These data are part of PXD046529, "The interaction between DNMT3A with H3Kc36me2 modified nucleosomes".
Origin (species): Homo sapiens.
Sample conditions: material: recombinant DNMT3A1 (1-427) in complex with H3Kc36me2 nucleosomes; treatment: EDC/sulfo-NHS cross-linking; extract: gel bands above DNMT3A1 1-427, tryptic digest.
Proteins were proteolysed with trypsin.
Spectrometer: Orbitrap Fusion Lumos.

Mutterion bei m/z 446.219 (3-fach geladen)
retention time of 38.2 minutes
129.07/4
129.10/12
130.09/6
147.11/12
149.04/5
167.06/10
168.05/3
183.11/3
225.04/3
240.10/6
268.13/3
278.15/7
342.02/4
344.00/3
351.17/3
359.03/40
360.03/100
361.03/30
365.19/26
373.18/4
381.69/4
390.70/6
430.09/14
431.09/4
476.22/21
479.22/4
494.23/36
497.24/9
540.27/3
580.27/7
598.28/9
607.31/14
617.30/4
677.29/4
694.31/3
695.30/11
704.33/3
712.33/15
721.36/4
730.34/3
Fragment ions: 147.11: y1, 278.15: y2, 365.19: y3, 494.23: y4, 607.31: y5, 721.36: y6, 540.27: y9 2+, 730.34: b6, 129.10: y1-H2O, 130.09: y1-NH3, 476.22: y4-H2O, 704.33: y6-NH3, 240.10: b2-H2O, 497.24: b4-H2O, 598.28: b5-H2O, 712.33: b6-H2O
Hits:
1. EQKETNIESMK: 0.99
Bond coverage: 7 of 10
Source protein: DNA (cytosine-5)-methyltransferase 3A (DNMT3A, Q9Y6K1)
Position in protein: 152-162
Protein's organism: Homo sapiens